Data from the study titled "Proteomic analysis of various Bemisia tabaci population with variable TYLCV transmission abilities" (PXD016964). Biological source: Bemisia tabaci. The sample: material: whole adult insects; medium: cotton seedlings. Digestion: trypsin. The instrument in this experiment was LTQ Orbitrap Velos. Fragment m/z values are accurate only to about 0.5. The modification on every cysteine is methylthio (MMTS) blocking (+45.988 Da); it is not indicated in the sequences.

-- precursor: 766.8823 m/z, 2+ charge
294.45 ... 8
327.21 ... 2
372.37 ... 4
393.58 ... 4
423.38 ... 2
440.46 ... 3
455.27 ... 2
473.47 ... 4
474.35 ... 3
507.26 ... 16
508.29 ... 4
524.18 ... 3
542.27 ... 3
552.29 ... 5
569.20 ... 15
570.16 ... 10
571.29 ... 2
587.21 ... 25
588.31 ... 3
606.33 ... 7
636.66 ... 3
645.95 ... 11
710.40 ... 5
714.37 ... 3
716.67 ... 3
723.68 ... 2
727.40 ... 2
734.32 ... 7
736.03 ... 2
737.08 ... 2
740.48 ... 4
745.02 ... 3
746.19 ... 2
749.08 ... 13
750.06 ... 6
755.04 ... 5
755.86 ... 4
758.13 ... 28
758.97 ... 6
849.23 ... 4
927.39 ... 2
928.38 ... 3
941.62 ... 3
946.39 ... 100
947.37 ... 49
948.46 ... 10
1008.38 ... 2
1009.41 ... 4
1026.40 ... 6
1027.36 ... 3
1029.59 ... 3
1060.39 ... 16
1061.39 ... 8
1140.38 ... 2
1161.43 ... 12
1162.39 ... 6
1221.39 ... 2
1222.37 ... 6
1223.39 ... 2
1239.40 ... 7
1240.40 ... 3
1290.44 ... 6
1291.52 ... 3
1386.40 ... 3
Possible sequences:
- LEETNPDQVNVFK - 99%
Matched intensity: 74%
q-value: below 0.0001
Protein: Translationally-controlled tumor protein homolog (BEMITA_LOCUS11812, A0A9P0F8A6)
Position in protein: 101-113
Taxon: Bemisia tabaci
Order not fixed by the main ion series: F12-K13
Ion assignments: 507.26 [y4+], 606.33 [y5+], 734.32 [y6+], 849.23 [y7+], 946.39 [y8+], 1060.39 [y9+], 1161.43 [y10+], 1290.44 [y11+], 645.95 [y11++], 710.40 [y12++], 587.21 [b5+], 927.39 [b8+], 1026.40 [b9+], 1140.38 [b10+], 1239.40 [b11+], 928.38 [y8-H2O+], 455.27 [b4-H2O+], 569.20 [b5-H2O+], 1008.38 [b9-H2O+], 1009.41 [b9-NH3+], 1221.39 [b11-H2O+], 1222.37 [b11-NH3+], 758.13 [parent-H2O++], 508.29 [y4+ 13C], 947.37 [y8+ 13C], 1027.36 [b9+ 13C], 1061.39 [y9+ 13C], 1162.39 [y10+ 13C], 1223.39 [b11-NH3+ 13C], 1240.40 [b11+ 13C], 1291.52 [y11+ 13C]